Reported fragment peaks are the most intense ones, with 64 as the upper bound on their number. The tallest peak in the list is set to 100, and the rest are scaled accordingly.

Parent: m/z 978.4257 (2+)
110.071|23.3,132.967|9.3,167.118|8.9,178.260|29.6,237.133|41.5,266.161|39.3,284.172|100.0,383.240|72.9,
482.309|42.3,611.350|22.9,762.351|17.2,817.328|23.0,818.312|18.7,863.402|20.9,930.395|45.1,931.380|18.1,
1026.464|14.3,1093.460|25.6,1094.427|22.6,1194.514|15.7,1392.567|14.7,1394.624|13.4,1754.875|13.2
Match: ADYESHNLYTC[+47.9847]EVVHK, 40%
Fragment assignments: 284.172 (y2), 383.240 (y3), 482.309 (y4), 611.350 (y5), 762.351 (y6), 863.402 (y7), 1026.464 (y8), 930.395 (b8), 1093.460 (b9), 1194.514 (b10), 266.161 (y2-18), 237.133 (int. VH), 110.071 (imm(H))

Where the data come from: Sample conditions: organism: Saccharomyces cerevisiae. The proteins had been digested by trypsin. Ion dissociation was performed by HCD.